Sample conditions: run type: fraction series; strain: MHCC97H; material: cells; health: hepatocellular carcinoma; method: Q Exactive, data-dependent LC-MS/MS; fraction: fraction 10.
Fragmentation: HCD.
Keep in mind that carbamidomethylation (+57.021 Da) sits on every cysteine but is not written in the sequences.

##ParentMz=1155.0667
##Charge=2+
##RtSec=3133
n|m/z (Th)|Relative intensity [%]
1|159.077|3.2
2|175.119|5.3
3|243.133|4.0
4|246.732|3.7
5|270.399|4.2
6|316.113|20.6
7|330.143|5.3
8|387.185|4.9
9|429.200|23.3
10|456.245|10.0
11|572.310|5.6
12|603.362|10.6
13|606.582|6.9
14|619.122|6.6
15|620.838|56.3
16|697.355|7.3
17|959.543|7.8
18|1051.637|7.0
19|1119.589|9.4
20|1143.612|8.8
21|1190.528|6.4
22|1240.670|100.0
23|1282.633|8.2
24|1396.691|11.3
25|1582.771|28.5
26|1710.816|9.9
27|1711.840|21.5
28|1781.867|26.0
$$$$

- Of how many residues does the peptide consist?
  It contains 19 residues.

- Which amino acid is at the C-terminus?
  R = arginine.

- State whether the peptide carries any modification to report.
  No, there is none to report.

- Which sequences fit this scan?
  DAELVAQWNYCTLSQEILR
Probability correct: 0.99

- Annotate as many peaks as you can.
  y12 1582.77 | y14 1781.87 | b4 429.20 | b3 316.11 | y11 1396.69 | y13 1710.82 | y9 1119.59 | y10 1282.63 | y8 959.54 | b10 1190.53 | y1 175.12 | a2 159.08

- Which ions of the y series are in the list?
  y1, y8, y9, y10, y11, y12, y13 and y14.